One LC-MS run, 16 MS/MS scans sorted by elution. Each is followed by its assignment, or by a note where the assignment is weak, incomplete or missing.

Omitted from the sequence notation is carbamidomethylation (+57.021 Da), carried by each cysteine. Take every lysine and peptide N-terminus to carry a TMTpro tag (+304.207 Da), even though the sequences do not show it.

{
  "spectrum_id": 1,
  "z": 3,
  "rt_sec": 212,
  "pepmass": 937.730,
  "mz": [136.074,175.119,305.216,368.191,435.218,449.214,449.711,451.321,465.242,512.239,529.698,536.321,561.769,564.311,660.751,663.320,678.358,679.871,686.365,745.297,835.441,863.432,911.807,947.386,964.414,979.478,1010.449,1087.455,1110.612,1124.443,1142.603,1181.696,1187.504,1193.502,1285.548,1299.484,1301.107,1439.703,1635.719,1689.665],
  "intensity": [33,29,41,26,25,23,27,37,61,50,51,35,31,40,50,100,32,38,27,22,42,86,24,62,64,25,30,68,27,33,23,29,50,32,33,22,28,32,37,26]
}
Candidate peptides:
  CVNGQCVCDEGYTGEDCSQLR, highly likely
Calculated monoisotopic mass: 2810.1689 Da
Bonds covered: 9 of 20
Protein's organism: Homo sapiens
Peak identities: y5 (663.320), b5 (863.432), y8 (964.414), y8-NH3 (947.386), b1 (465.242), a5 (835.441), intact tag (305.216), b2 (564.311), a2 (536.321), imm. Y (136.074), y11 (1285.548), y19++ (1124.443), b3 (678.358), y1 (175.119), y14 (1689.665)

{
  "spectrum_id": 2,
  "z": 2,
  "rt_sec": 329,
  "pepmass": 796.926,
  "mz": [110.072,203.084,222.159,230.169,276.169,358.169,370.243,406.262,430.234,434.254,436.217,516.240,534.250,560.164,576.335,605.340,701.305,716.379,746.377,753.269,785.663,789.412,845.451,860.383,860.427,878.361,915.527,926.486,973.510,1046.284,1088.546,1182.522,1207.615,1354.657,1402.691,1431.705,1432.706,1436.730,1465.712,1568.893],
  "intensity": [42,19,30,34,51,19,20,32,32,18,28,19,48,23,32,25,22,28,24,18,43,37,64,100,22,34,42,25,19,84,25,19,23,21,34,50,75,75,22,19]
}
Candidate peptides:
  EAAAALVEEETR, highly likely
Calculated monoisotopic mass: 1591.8378 Da
Bonds covered: 5 of 11
Protein's organism: Homo sapiens
Peak identities: y2 (276.169), y4 (534.250), a1 (406.262), b3 (576.335), y10 (1088.546), y4-H2O (516.240), b1 (434.254)

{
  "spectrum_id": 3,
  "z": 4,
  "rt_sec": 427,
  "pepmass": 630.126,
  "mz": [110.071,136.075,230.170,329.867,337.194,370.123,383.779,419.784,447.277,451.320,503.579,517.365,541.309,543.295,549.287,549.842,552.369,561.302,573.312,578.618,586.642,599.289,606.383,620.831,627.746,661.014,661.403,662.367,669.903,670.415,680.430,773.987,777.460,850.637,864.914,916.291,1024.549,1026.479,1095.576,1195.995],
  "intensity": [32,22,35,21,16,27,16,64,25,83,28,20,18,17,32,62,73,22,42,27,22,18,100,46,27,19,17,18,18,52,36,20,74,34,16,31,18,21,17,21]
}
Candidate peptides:
  TKPYIQVDIGGGQTK, almost certain
Calculated monoisotopic mass: 2516.4784 Da
Bonds covered: 8 of 14
Protein's organism: Homo sapiens
Peak identities: b5++ (606.383), y1 (451.320), b8++ (777.460), y2 (552.369), b2++ (419.784), b4++ (549.842), b6++ (670.415), y3 (680.430), imm. Y (136.075), b6-H2O++ (661.403)

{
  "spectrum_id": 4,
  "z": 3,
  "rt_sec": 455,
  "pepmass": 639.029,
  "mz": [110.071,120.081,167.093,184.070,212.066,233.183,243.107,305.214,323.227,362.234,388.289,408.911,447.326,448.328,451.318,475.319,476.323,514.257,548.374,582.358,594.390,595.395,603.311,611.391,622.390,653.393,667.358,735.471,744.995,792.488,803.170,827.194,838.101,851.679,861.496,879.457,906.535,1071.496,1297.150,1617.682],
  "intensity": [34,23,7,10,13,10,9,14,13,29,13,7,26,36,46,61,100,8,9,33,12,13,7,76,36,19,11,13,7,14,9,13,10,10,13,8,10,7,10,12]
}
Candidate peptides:
  GIFLGNNNQAMK, almost certain
Calculated monoisotopic mass: 1914.0642 Da
Bonds covered: 9 of 11
Protein's organism: Homo sapiens
Peak identities: b2 (475.319), y1 (451.318), b3 (622.390), y2 (582.358), b1 (362.234), a2 (447.326), imm. F (120.081), y3 (653.393), b5 (792.488), intact tag (305.214), b4 (735.471), a3 (594.390), b6 (906.535)

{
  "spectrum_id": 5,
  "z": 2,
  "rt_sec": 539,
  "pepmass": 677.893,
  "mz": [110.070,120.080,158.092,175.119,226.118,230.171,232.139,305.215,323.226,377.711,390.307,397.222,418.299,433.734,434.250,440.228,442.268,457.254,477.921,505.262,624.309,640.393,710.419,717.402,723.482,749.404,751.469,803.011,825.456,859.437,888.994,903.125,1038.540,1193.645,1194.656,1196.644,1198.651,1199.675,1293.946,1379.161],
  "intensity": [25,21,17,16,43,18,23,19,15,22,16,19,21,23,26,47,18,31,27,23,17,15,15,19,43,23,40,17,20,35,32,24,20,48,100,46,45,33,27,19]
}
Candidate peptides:
  LYGIFPQGR, almost certain
Calculated monoisotopic mass: 1353.7730 Da
Bonds covered: 6 of 8
Protein's organism: Homo sapiens
Peak identities: y4-NH3 (440.228), b4 (751.469), y4 (457.254), y2 (232.139), imm. F (120.080), b1 (418.299), y6 (717.402), intact tag (305.215), y1-NH3 (158.092), y1 (175.119), a1 (390.307)

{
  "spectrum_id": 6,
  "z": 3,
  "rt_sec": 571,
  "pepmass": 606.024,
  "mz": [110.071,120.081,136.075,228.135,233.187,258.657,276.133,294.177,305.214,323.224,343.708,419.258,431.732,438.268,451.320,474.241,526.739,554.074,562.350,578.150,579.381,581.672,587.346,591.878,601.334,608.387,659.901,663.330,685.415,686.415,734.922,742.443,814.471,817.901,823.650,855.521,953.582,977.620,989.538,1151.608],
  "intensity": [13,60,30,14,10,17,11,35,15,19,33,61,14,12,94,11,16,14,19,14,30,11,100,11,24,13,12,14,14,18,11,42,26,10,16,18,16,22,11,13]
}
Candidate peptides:
  NPAVQFLYQK, almost certain
Calculated monoisotopic mass: 1815.0540 Da
Bonds covered: 8 of 9
Protein's organism: Homo sapiens
Peak identities: b3 (587.346), y1 (451.320), b1 (419.258), imm. F (120.081), y3 (742.443), imm. Y (136.075), y2 (579.381), b5 (814.471), y2-NH3 (562.350), y4 (855.521), b4 (686.415), intact tag (305.214), int. VQ (228.135), int. QF (276.133)

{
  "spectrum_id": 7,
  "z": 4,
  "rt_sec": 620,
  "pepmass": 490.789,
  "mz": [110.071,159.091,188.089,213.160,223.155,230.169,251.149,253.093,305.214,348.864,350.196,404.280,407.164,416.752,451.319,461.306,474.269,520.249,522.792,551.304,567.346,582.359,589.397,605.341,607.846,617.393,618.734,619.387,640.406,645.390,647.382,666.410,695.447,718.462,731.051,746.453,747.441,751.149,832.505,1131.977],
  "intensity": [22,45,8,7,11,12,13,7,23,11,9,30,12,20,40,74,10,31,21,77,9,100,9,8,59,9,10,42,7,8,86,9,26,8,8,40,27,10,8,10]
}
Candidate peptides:
  VGWVLGPDHIMK, almost certain
Calculated monoisotopic mass: 1959.1261 Da
Bonds covered: 11 of 11
Protein's organism: Homo sapiens
Peak identities: y2 (582.359), b3 (647.382), y7++ (551.304), b2 (461.306), y8++ (607.846), imm. W (159.091), a3 (619.387), b4 (746.453), y1 (451.319), b1 (404.280), y3 (695.447), intact tag (305.214), imm. H (110.071), y6++ (522.792), y4++ (416.752), int. HI (251.149), int. GPDH (407.164), int. HI-CO (223.155), y6+++ (348.864), y5++ (474.269), y4 (832.505), int. DH (253.093), int. VL (213.160)

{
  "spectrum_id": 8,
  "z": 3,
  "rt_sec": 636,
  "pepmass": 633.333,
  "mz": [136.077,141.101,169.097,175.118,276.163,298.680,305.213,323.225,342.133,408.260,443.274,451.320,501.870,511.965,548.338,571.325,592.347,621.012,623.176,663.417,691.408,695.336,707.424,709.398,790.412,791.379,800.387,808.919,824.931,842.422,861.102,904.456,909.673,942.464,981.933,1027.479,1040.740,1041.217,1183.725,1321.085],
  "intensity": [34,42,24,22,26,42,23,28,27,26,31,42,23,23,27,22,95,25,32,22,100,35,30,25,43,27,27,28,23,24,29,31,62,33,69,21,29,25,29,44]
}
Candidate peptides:
  MVGVPAALDM[+15.9949]M[+15.9949]LTGR, about even
Peak identities: b4 (691.408), b3 (592.347), y8-CH4SO (904.456), a1 (408.260), intact tag (305.213), a4 (663.417), y1 (175.118)

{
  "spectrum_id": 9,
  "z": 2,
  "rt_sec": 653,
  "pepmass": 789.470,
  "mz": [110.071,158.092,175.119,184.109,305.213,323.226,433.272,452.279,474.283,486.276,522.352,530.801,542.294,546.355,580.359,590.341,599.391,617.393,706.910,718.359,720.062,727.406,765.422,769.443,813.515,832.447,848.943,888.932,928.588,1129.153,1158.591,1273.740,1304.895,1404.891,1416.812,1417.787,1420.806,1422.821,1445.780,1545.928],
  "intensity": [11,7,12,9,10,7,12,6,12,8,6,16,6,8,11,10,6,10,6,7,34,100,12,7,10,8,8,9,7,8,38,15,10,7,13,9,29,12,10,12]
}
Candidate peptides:
  QLAPVLGYLGSR, highly likely
Calculated monoisotopic mass: 1576.9262 Da
Bonds covered: 5 of 11
Protein's organism: Homo sapiens
Peak identities: b1 (433.272), y1 (175.119), y7 (765.422), intact tag (305.213), b5 (813.515), b3 (617.393), b2 (546.355), y1-NH3 (158.092)

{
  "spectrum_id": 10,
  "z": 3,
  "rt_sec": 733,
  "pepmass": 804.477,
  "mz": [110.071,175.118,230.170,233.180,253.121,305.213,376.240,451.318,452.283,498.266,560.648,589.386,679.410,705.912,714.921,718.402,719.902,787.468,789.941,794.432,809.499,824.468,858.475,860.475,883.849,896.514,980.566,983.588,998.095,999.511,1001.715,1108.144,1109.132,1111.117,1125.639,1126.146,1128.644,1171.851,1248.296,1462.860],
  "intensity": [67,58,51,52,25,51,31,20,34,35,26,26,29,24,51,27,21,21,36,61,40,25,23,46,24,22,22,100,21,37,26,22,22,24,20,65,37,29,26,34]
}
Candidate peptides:
  FLNDTTKPVGLLLSER, highly likely
Calculated monoisotopic mass: 2410.4081 Da
Bonds covered: 6 of 15
Protein's organism: Homo sapiens
Peak identities: y9 (983.588), b4 (794.432), y1 (175.118), intact tag (305.213), b7++ (714.921), y12++ (809.499), b1 (452.283), b3 (679.410), b7-H2O++ (705.912), y15++ (980.566), y7 (787.468)

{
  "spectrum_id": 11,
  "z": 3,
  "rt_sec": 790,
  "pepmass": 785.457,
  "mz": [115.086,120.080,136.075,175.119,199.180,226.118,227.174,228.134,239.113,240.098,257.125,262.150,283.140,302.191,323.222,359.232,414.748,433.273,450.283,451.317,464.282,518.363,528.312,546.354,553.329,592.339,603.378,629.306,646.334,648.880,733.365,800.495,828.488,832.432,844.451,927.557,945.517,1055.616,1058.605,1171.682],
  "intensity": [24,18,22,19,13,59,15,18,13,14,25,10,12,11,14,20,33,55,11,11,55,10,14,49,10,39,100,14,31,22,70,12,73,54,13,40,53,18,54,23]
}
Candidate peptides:
  QLGPQVQQIILVSPMGVSR, almost certain
Calculated monoisotopic mass: 2353.3476 Da
Bonds covered: 14 of 18
Protein's organism: Homo sapiens
Peak identities: b3 (603.378), b5 (828.488), y7 (733.365), int. PQ (226.118), b1 (433.273), y10 (1058.605), y8 (832.432), y9 (945.517), b2 (546.354), b6 (927.557), y6 (646.334), int. QQ (257.125), y11 (1171.682), y1 (175.119), b7 (1055.616), int. QV (228.134), int. II (227.174), y6-NH3 (629.306), int. II-CO (199.180), int. GPQ (283.140), a5 (800.495), y2 (262.150), a2 (518.363)

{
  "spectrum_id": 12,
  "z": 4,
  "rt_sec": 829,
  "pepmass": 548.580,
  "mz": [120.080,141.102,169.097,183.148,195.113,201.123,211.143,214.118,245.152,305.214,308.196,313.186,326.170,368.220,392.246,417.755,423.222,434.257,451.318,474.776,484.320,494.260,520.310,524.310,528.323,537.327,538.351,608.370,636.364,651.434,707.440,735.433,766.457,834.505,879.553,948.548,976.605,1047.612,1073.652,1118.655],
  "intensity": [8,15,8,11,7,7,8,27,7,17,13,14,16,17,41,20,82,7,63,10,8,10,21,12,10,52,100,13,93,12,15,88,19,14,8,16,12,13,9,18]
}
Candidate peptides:
  SPFVVNVAPPLDLSK, almost certain
Calculated monoisotopic mass: 2190.2909 Da
Bonds covered: 13 of 14
Protein's organism: Homo sapiens
Peak identities: y2 (538.351), b3 (636.364), b4 (735.433), int. PPLD (423.222), y1 (451.318), y7++ (537.327), b1 (392.246), int. VN (214.118), y4 (766.457), b8 (1118.655), intact tag (305.214), b6 (948.548), int. PLD (326.170), int. AP-CO (141.102), a4 (707.440), b5 (834.505), int. VVN (313.186), a3 (608.370), b7 (1047.612), int. PPL (308.196), y6 (976.605), y3 (651.434), int. PL-CO (183.148), y7-H2O++ (528.323), y7 (1073.652), y5 (879.553), imm. F (120.080), int. AP (169.097), int. PL (211.143), int. PP (195.113), int. LS (201.123)

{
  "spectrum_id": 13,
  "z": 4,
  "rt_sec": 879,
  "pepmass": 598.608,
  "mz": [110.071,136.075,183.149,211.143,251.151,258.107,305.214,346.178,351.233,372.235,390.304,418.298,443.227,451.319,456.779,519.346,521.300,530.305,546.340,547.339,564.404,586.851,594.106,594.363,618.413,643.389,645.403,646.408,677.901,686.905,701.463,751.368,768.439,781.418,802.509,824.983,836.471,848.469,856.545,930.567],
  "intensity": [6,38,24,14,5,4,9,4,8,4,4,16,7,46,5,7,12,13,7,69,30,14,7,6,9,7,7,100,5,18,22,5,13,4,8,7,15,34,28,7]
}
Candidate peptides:
  IEVPLYSLLEQTHLK, almost certain
Calculated monoisotopic mass: 2390.4070 Da
Bonds covered: 14 of 14
Protein's organism: Homo sapiens
Peak identities: b3 (646.408), b2 (547.339), y1 (451.319), imm. Y (136.075), y2 (564.404), b5 (856.545), int. PL-CO (183.149), y3 (701.463), y9++ (686.905), b1 (418.298), y7++ (586.851), int. PL (211.143), y6++ (530.305), y10++ (768.439), y6-H2O++ (521.300), a3 (618.413), intact tag (305.214), y3++ (351.233), y4 (802.509), y8++ (643.389), parent-H2O++++ (594.106), y11++ (824.983), a2 (519.346), y5 (930.567), imm. H (110.071), y9-H2O++ (677.901), y5-H2O++ (456.779), int. HL (251.151), int. EQ (258.107), a1 (390.304)

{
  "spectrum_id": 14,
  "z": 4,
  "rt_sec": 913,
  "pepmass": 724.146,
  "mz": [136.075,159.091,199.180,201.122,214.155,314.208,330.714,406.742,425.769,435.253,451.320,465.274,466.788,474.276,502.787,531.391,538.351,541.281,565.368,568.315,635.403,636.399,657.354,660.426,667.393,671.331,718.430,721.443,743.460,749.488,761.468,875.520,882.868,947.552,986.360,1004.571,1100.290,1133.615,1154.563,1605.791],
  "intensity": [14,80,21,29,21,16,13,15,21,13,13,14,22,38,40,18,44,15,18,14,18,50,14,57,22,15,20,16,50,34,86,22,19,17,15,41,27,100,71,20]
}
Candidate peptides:
  FLAITTDCLQILAYGNQESK, about even
  FLAITTDCLQLLAYGNQESK, less likely
The I/L forms fit the peaks equally well.
Peak identities for the leading candidate: b3 (636.399), y2 (538.351), b4 (749.488), y3 (667.393), b2 (565.368), imm. Y (136.075), y9++ (657.354), y1 (451.320)

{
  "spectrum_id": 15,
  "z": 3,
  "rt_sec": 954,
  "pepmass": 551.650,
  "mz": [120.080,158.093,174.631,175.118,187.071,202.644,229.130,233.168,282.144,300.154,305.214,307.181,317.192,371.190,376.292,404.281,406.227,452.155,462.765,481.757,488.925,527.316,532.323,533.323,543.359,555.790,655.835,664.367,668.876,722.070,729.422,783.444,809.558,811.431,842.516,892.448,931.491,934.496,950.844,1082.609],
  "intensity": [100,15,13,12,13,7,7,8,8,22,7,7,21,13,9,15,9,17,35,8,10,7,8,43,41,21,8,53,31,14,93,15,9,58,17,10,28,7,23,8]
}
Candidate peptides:
  VEMFLGELLAAR, almost certain
Calculated monoisotopic mass: 1651.9292 Da
Bonds covered: 8 of 11
Protein's organism: Homo sapiens
Peak identities: imm. F (120.080), y7 (729.422), b4 (811.431), b3 (664.367), b2 (533.323), y5 (543.359), int. LGE (300.154), y3 (317.192), y1-NH3 (158.093), b1 (404.281), int. GE (187.071), y1 (175.118), int. LGE-H2O (282.144), y2-NH3 (229.130), intact tag (305.214)

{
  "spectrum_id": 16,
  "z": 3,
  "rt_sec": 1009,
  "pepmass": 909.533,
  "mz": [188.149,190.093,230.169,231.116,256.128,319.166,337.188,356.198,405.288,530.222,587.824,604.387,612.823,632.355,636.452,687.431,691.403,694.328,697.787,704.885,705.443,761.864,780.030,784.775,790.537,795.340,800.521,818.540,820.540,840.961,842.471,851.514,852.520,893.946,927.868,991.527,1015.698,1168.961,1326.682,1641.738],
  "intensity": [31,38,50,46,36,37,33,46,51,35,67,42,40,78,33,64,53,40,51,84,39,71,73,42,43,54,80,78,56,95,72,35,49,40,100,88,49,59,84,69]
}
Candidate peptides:
  SLLSIPNTDYIQLLSEIAK, about even
Peak identities: y12-NH3++ (840.961), b5-H2O (800.521), b5 (818.540), b4-H2O (687.431), a5 (790.537), b4 (705.443), y5 (851.514)

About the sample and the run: This sample is of Homo sapiens origin. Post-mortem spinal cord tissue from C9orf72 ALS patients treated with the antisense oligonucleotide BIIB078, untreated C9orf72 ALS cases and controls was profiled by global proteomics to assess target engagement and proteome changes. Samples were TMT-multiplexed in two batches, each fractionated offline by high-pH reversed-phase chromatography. The sample: run type: fraction series; material: spinal cord tissue; extract: high-pH reversed-phase peptide fraction; fraction: 28. Protein digestion was performed with trypsin. Tandem mass spectra were obtained on Orbitrap Astral by means of HCD fragmentation.